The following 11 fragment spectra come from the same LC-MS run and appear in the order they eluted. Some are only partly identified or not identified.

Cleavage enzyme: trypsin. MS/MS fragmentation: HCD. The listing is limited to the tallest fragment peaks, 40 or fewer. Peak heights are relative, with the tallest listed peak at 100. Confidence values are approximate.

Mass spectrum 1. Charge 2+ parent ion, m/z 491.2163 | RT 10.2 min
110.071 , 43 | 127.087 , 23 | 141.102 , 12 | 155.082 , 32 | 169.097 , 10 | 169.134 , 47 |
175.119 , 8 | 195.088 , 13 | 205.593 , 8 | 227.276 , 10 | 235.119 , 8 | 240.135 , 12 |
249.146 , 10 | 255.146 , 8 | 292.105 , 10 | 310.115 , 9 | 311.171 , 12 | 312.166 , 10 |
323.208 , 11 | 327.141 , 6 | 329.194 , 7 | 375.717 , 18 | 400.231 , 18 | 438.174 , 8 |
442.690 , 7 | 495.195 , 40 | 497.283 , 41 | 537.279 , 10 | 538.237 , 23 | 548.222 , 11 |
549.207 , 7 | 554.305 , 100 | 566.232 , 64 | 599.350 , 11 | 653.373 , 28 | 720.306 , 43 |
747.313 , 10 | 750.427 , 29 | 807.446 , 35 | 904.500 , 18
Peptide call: PHYDMYR (highly likely)
Fragment annotation: y1 175.119; y5 747.313; y6++ 442.690; b2 235.119; y4-H2O 566.232; b4-H2O 495.195; immonium H 110.071

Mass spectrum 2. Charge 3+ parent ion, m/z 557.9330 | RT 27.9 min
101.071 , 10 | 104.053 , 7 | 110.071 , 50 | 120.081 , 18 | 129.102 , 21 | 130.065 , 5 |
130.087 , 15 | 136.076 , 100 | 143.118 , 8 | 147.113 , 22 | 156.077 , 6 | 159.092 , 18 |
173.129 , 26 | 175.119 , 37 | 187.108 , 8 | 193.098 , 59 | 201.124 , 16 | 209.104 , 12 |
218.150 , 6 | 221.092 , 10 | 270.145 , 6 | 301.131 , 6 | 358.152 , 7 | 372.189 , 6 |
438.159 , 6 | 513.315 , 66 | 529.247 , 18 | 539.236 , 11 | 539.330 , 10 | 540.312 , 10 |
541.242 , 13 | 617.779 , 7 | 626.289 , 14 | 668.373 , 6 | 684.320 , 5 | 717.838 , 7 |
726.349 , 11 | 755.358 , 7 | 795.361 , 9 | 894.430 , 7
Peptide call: QIDPATYQATYDSAK (more likely than not)
Fragment annotation: y1 147.113; y2 218.150; y6 684.320; y7 755.358; y1-H2O 129.102; y1-NH3 130.087; y2-NH3 201.124; a1 101.071; internal PAT 270.145; immonium Y 136.076

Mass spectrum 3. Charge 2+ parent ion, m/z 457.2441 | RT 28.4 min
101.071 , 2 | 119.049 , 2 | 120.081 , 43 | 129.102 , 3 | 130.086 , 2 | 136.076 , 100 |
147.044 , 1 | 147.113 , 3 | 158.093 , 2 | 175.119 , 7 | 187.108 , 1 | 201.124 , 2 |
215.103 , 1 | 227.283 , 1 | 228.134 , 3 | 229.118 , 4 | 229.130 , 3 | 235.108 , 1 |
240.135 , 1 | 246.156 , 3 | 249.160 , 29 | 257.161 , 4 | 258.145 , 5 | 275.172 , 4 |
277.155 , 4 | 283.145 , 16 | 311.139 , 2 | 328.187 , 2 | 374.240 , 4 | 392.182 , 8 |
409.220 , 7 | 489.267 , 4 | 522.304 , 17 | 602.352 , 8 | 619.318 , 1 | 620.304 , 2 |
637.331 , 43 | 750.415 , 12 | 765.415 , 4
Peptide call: YLDLYAR (almost certain)
Fragment annotation: y1 175.119; y2 246.156; y3 409.220; y4 522.304; y5 637.331; y6 750.415; b2 277.155; b3 392.182; y1-NH3 158.093; y2-NH3 229.130; y5-H2O 619.318; y5-NH3 620.304; a2 249.160; internal LD-CO 201.124; internal LD 229.118; internal YA 235.108; immonium Y 136.076

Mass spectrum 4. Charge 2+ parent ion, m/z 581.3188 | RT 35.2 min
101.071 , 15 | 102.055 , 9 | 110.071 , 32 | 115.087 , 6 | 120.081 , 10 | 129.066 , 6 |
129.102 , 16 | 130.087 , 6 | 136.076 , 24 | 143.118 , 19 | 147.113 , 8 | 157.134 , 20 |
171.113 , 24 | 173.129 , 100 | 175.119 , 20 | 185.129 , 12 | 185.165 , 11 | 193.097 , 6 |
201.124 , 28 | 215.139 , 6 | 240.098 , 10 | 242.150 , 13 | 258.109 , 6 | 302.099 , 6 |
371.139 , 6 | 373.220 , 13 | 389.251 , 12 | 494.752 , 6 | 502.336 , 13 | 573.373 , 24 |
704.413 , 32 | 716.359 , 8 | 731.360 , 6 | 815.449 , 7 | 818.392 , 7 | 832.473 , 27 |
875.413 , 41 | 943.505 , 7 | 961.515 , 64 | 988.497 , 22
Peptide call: TVEQMALTIR (almost certain)
Fragment annotation: y1 175.119; y3 389.251; y4 502.336; y5 573.373; y6 704.413; y7 832.473; y8 961.515; b2 201.124; y7-NH3 815.449; y8-H2O 943.505; a2 173.129; internal AL-CO 157.134; internal AL 185.129; internal LT 215.139; internal EQ-H2O 240.098; internal EQ 258.109; immonium Q 101.071; immonium E 102.055

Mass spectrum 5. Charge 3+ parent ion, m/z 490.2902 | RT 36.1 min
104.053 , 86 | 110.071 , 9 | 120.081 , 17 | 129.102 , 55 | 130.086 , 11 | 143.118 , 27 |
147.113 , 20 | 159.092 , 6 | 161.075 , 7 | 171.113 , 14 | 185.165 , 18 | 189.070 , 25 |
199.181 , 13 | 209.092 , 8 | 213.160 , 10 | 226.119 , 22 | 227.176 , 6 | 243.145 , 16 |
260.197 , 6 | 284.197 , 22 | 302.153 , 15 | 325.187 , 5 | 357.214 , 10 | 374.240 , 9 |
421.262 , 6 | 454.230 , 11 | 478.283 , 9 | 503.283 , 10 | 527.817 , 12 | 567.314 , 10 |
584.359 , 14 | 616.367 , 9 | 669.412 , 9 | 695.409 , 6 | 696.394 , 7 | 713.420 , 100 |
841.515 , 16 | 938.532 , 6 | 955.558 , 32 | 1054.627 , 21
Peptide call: MGIIVNKPLENLK (almost certain)
Fragment annotation: y1 147.113; y2 260.197; y3 374.240; y4 503.283; y5 616.367; y6 713.420; y6++ 357.214; y7 841.515; y7++ 421.262; y8 955.558; y8++ 478.283; y9 1054.627; y9++ 527.817; y10++ 584.359; y12++ 669.412; b2 189.070; b3 302.153; y1-H2O 129.102; y1-NH3 130.086; y6-H2O 695.409; y6-NH3 696.394; y8-NH3 938.532; a2 161.075; internal GI-CO 143.118; internal GI 171.113; internal IV-CO 185.165; internal II-CO 199.181; internal IV 213.160; internal II 227.176; internal NK 243.145; internal GII 284.197; internal PLEN 454.230; internal PLENL 567.314; immonium M 104.053

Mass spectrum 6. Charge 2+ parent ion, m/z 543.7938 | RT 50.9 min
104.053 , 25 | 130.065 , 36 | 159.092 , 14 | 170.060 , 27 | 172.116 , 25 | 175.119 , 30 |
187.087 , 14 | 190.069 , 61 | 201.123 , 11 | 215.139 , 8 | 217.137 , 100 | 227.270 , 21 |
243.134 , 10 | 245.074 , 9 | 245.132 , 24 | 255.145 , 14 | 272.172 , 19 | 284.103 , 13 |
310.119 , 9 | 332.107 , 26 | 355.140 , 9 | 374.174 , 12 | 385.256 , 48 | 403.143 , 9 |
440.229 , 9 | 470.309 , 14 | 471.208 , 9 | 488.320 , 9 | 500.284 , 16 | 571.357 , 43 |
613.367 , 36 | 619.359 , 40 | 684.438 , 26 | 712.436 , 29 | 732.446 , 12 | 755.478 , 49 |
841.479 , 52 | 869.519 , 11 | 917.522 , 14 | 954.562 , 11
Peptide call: WN(-17.03)AIMTVLR (more likely than not)
Fragment annotation: y1 175.119; y4 488.320; y5 619.359; y6 732.446; b2 284.103; b3 355.140; y4-H2O 470.309; immonium M 104.053; immonium W 159.092

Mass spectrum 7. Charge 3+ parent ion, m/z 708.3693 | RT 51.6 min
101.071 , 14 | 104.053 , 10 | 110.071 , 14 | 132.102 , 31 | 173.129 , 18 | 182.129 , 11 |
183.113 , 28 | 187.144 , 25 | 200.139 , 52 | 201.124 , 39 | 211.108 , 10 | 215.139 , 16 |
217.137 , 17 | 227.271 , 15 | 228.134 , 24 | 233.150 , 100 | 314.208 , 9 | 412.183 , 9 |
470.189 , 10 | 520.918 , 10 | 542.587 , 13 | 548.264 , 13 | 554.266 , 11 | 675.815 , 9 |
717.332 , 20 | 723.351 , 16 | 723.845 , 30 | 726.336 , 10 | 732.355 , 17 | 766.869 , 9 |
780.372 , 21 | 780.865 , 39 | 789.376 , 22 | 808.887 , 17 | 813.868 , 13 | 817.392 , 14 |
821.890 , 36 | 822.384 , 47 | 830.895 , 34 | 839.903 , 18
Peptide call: QVSDGVAHIHASFNNTIVTI (highly likely)
Fragment annotation: y1 132.102; y2 233.150; b2 228.134; b14++ 732.355; b15++ 789.376; b16++ 839.903; y2-H2O 215.139; y3-H2O 314.208; b2-NH3 211.108; b4-H2O 412.183; b5-NH3 470.189; b14-H2O++ 723.351; b14-NH3++ 723.845; b15-H2O++ 780.372; b15-NH3++ 780.865; b16-H2O++ 830.895; a1 101.071; a2 200.139; internal VT-CO 173.129; internal VT-H2O 183.113; internal VT 201.124; immonium H 110.071

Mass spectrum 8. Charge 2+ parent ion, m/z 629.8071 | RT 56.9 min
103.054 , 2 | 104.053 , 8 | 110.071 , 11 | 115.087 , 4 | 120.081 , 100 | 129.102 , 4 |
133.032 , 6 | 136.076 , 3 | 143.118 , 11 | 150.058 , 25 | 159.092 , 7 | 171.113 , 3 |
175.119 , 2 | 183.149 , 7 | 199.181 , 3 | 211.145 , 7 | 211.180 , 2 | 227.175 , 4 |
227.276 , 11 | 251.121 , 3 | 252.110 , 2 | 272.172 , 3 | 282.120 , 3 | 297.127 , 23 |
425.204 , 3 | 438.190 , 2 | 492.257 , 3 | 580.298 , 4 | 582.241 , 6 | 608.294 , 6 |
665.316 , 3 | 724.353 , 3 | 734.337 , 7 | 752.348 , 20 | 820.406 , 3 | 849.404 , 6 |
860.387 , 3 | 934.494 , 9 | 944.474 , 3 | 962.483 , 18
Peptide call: GIWNHGSPLFM (almost certain)
Fragment annotation: y1 150.058; y2 297.127; b2 171.113; b5 608.294; b6 665.316; b7 752.348; b8 849.404; b8++ 425.204; b9 962.483; b7-H2O 734.337; b9-H2O 944.474; a2 143.118; a5 580.298; a7 724.353; a9 934.494; internal PL-CO 183.149; internal PL 211.145; internal NH 252.110; internal HGS 282.120; internal WNH 438.190; immonium M 104.053; immonium H 110.071; immonium F 120.081; immonium W 159.092

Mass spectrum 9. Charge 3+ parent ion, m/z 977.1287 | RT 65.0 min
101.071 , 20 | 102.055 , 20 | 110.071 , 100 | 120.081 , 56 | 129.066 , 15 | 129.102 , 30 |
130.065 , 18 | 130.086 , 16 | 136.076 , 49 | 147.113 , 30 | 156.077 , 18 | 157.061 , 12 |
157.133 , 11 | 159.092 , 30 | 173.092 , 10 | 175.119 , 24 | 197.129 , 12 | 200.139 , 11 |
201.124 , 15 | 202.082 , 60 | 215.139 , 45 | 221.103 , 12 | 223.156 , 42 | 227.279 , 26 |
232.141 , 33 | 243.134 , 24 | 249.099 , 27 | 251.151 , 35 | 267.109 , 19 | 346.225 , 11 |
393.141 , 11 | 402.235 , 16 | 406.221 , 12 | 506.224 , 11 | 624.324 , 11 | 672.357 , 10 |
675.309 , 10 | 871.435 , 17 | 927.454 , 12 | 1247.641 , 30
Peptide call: EILYNDIYNWDNEPSTNTLEVHIH (about even)
Fragment annotation: y1 156.077; y3 406.221; y11 1247.641; y11++ 624.324; b2 243.134; y2-H2O 251.151; a1 102.055; a2 215.139; internal YND 393.141; internal LYND 506.224; immonium H 110.071; immonium Y 136.076; immonium W 159.092

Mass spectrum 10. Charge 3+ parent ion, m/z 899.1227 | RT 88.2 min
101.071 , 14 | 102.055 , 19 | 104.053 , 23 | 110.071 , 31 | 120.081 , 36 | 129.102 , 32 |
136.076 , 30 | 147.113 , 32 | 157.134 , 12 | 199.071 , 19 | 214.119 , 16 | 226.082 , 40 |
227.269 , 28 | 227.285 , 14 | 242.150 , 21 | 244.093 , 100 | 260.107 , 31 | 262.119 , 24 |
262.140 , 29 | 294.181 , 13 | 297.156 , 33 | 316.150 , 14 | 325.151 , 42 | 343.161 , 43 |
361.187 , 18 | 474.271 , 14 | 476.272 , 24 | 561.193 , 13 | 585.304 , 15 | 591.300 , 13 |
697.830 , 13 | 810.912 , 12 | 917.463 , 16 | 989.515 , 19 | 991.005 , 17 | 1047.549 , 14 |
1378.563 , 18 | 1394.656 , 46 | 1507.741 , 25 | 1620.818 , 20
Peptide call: ENVMQLFNVLLGD(-18.01)NHGLDIDTLDK (highly likely)
Fragment annotation: y1 147.113; y2 262.140; y4 476.272; y5 591.300; y9 989.515; y13 1394.656; y13++ 697.830; y14 1507.741; y15 1620.818; y15++ 810.912; y17++ 917.463; y18++ 991.005; y19++ 1047.549; b2 244.093; b3 343.161; y1-H2O 129.102; b2-H2O 226.082; b3-H2O 325.151; a1 102.055; internal NV 214.119; internal QL 242.150; internal MQ 260.107; internal FN 262.119; internal FNV 361.187; internal LFNV 474.271; immonium Q 101.071; immonium M 104.053; immonium H 110.071; immonium F 120.081

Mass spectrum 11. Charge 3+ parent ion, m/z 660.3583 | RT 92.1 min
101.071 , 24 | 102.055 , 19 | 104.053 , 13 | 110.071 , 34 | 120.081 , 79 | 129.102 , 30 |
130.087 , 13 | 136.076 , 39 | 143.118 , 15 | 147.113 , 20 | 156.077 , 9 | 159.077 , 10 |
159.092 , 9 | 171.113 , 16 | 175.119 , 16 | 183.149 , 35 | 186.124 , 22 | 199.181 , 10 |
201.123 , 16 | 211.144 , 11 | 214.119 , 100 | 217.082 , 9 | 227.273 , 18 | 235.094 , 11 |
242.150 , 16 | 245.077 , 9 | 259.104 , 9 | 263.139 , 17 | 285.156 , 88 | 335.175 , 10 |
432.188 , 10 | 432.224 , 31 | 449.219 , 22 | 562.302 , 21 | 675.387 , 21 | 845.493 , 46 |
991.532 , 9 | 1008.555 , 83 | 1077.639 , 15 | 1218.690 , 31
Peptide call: (+43.01)-GLAFASGNPIYGLILNGMK (about even); or (+43.01)-GLAFASGNPIYGLIINGMK (about even)
The I/L forms fit the peaks equally well.
Fragment annotation, assuming the first: y1 147.113; y3 335.175; y4 449.219; y5 562.302; y6 675.387; y8 845.493; y9 1008.555; y11 1218.690; b2 214.119; b3 285.156; b4 432.224; y1-H2O 129.102; y1-NH3 130.087; y4-NH3 432.188; y9-NH3 991.532; a2 186.124; internal GL-CO 143.118; internal AS 159.077; internal GL 171.113; internal PI-CO 183.149; internal PI 211.144; internal SGN 259.104; immonium M 104.053; immonium F 120.081; immonium Y 136.076